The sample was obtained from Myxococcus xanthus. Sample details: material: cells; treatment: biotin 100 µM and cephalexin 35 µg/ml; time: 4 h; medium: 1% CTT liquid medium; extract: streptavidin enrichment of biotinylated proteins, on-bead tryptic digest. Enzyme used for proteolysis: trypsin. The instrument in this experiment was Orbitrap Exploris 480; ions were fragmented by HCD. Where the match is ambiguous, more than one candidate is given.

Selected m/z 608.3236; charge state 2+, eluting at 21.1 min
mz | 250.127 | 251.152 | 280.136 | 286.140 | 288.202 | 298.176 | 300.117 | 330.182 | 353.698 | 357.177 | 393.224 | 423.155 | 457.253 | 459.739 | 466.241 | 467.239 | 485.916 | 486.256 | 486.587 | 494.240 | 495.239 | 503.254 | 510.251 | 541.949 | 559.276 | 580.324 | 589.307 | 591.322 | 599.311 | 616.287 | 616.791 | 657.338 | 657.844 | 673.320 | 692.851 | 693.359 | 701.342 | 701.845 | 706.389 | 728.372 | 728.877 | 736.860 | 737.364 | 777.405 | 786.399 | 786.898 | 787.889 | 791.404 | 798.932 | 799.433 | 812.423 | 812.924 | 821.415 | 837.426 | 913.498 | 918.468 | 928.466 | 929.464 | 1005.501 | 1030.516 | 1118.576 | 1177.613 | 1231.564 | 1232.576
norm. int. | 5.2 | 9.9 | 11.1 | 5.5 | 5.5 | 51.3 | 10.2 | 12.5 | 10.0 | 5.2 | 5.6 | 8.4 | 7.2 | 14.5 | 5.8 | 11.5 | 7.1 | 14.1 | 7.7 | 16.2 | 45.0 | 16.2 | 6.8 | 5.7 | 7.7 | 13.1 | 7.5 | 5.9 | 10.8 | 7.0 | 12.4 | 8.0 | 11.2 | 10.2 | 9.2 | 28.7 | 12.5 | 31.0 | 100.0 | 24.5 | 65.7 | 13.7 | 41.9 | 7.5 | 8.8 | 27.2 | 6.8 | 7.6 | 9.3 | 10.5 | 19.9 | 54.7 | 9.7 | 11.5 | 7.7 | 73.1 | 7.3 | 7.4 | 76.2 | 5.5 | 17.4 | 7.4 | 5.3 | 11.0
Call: PLSPDPYSALR (confident)
Chemical formula: C55H86N14O17
Error: +2.6 ppm
From protein: Acetylglutamate kinase (argB, Q1D264)
Organism: Myxococcus xanthus
Observed mass: 1214.633 Da
Order not shown by the fragments: P6-A9, L10-R11
Peaks accounted for: y2 288.202 | b3 298.176 | internal-SPD 300.117 | y6(2+) 353.698 | y8(2+) 459.739 | y9(2+) 503.254 | b5 510.251 | y5-H2O 591.322 | p-H2O(2+) 599.311 | y6 706.389 | y7 821.415 | y8 918.468 | y9 1005.501 | y10 1118.576